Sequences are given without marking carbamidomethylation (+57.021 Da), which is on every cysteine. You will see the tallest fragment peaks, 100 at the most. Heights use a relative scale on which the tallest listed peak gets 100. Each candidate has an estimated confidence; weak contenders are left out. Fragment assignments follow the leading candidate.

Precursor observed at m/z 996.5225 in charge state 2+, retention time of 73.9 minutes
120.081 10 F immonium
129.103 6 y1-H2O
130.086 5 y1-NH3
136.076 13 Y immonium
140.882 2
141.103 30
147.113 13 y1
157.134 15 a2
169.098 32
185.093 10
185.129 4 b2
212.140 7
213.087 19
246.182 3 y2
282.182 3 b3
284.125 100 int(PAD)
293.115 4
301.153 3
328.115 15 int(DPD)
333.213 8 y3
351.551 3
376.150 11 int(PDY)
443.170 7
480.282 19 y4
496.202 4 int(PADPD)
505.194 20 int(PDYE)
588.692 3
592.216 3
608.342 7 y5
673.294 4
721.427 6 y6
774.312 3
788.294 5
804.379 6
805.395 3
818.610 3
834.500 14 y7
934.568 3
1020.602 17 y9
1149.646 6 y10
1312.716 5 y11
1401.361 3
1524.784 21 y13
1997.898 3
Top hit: AIPADPDYESVLLQFSVK (99%)
PTMs: none | Monoisotopic mass: 1991.0252 Da | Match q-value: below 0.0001 | Observed mass: 1991.030 Da | Order not shown by the fragments: A1-I2, A4-D5, P6-D7, S10-V11

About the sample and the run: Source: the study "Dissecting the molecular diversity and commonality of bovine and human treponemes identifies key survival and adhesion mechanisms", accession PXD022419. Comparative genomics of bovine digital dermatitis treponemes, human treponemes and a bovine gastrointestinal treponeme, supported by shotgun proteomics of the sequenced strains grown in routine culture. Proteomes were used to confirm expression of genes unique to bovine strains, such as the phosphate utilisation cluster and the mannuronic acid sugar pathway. Sample conditions: material: cell pellet. Enzymatic digestion was performed using trypsin. Note that the instrument was Q Exactive.